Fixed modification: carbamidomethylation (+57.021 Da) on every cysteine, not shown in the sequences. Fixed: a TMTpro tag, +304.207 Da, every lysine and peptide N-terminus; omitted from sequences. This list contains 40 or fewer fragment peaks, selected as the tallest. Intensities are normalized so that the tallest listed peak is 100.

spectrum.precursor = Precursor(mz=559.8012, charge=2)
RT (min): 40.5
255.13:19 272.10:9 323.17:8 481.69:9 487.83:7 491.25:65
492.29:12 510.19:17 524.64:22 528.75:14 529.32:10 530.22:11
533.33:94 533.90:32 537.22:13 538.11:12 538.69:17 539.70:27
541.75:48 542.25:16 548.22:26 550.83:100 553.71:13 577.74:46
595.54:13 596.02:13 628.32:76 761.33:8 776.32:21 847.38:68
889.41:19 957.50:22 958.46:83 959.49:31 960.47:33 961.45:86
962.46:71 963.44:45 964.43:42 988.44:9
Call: GEGPMAPR (almost certain, 99%)
Formula: C41[13C]7H80N12[15N]2O14S
Mass error: +0.3 ppm
Matched intensity: 32%
Residues whose order the peaks leave open: G1-E2, P4-M5, P7-R8
Ions assigned:
255.13:19 [y2-NH3] 272.10:9 [y2] 323.17:8 [unknown] 481.69:9 [unknown] 487.83:7 [unknown] 491.25:65 [b2]
492.29:12 [b2 M+1] 510.19:17 [unknown] 524.64:22 [unknown] 528.75:14 [unknown] 529.32:10 [unknown] 530.22:11 [b3-H2O]
533.33:94 [unknown] 533.90:32 [unknown] 537.22:13 [unknown] 538.11:12 [unknown] 538.69:17 [unknown] 539.70:27 [unknown]
541.75:48 [unknown] 542.25:16 [unknown] 548.22:26 [b3] 550.83:100 [p-H2O(2+)] 553.71:13 [unknown] 577.74:46 [unknown]
595.54:13 [unknown] 596.02:13 [unknown] 628.32:76 [y6] 761.33:8 [unknown] 776.32:21 [b5] 847.38:68 [b6]
889.41:19 [unknown] 957.50:22 [unknown] 958.46:83 [unknown] 959.49:31 [unknown] 960.47:33 [unknown] 961.45:86 [unknown]
962.46:71 [unknown] 963.44:45 [unknown] 964.43:42 [unknown] 988.44:9 [unknown]

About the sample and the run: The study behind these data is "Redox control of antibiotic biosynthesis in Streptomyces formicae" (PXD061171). The sample originates from Streptomyces formicae. Sample details: material: whole-cell biomass; medium: SFM agar; time: 5 days growth. Protein digestion was performed with trypsin. MS instrument: Orbitrap Eclipse | fragmentation: CID. Expect fragment mass errors of up to 0.5 m/z.